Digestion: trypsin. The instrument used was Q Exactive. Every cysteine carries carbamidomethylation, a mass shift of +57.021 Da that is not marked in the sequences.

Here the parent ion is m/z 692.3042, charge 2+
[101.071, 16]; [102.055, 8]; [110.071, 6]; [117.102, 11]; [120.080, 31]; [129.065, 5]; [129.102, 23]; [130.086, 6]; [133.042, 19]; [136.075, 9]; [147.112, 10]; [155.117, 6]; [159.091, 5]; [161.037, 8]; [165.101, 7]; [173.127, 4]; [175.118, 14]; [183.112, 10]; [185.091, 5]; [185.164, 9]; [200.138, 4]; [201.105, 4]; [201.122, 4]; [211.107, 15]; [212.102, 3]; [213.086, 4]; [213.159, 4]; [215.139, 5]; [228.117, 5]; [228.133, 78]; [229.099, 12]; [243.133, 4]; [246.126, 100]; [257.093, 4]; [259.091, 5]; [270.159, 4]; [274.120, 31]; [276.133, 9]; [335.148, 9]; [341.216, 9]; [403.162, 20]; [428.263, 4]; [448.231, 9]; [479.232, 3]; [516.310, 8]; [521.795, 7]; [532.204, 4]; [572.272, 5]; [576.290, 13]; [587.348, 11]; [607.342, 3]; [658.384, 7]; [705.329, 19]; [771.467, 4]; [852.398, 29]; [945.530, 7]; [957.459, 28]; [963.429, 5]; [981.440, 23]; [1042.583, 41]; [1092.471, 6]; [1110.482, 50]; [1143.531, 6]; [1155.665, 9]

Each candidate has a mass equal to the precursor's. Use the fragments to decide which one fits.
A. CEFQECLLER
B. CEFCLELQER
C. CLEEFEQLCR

Selected: C, CLEEFEQLCR.

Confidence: very strong
Labelled peaks: 175.118 [y1] | 335.148 [y2] | 448.231 [y3] | 576.290 [y4] | 705.329 [y5] | 852.398 [y6] | 981.440 [y7] | 1110.482 [y8] | 274.120 [b2] | 403.162 [b3] | 532.204 [b4] | 963.429 [y7-H2O] | 1092.471 [y8-H2O] | 133.042 [a1] | 246.126 [a2] | 215.139 [internal LE-CO] | 243.133 [internal LE] | 259.091 [internal EE] | 101.071 [imm(Q)] | 102.055 [imm(E)] | 120.080 [imm(F)]
Likely also present: VQLPSSLAAGAQLK [z=2] - 147.112 [y1] | 228.133 [b2] | 341.216 [b3] | 516.310 [y5] | 587.348 [y6] | 658.384 [y7] | 771.467 [y8] | 945.530 [y10] | 1042.583 [y11] | 1155.665 [y12]